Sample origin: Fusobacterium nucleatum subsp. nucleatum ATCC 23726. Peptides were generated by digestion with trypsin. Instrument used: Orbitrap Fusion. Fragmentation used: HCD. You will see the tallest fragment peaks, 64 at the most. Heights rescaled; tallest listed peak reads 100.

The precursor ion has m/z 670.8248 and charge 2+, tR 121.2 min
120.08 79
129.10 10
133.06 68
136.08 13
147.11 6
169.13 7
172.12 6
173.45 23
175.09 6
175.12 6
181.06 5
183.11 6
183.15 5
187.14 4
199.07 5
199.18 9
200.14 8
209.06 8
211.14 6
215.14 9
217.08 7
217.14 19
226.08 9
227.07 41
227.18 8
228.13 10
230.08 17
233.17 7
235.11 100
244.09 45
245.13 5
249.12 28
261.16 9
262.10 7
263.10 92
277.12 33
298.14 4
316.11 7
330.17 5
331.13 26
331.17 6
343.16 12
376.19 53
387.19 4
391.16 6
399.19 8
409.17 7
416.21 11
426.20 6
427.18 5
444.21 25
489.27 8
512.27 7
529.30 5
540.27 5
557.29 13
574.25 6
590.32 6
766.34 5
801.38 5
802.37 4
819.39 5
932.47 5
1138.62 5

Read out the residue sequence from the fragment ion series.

The 2+ precursor at m/z 670.8248 corresponds to a neutral mass of 1339.635 Da.

Take water plus a proton (19.018) as the start and read the y series from the C-terminus:
y1 133.06: +114.04 = N
y2 262.10: +129.04 = E
y3 409.17: +147.07 = F
Whole peptide (MH+) minus the last y ion: 931.47 = a gap, not read here

Stepping through the b ions from the N-terminus, beginning from a proton (1.007):
b2 263.10: +262.09 = a gap (could be D + F, or M + M, in either order)
b3 376.19: +113.09 = L/I
b4 489.27: +113.08 = L/I
b5 590.32: +101.05 = T
b7 819.39: +229.07 = a gap (could be D + N, in either order)
b8 932.47: +113.08 = L/I
Going from the last b ion to the whole peptide (MH+ minus water): 390.16 = a gap, not read here

So far the sequence reads (262.09 Da)LLT(229.07 Da)LFEN, with masses in place of the unread parts. I and L are not distinguished.

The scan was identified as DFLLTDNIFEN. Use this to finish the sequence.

Gap 262.09 -> DF (262.095)
Gap 229.07 -> DN (229.070)
Calculated mass 1339.630 Da; observed 1339.635 Da.

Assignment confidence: 0.99
Explained peaks: 235.11 -> a2, 263.10 -> b2, 120.08 -> imm(F), 133.06 -> y1, 376.19 -> b3, 244.09 -> y2-H2O, 277.12 -> internal FE, 249.12 -> internal FE-CO, 331.13 -> internal TDN, 444.21 -> internal LTDN, 230.08 -> internal DN, 343.16 -> internal DNI, 228.13 -> internal NI, 199.18 -> internal LL-CO, 261.16 -> internal FL, 215.14 -> internal LT, 227.18 -> internal LL, 489.27 -> b4, 200.14 -> internal NI-CO, 233.17 -> internal FL-CO, 217.08 -> internal TD, 409.17 -> y3, 262.10 -> y2, 590.32 -> b5, 391.16 -> y3-H2O, 932.47 -> b8, 199.07 -> internal TD-H2O, 819.39 -> b7, 801.38 -> b7-H2O, 330.17 -> internal LTD, 802.37 -> b7-NH3, 187.14 -> internal LT-CO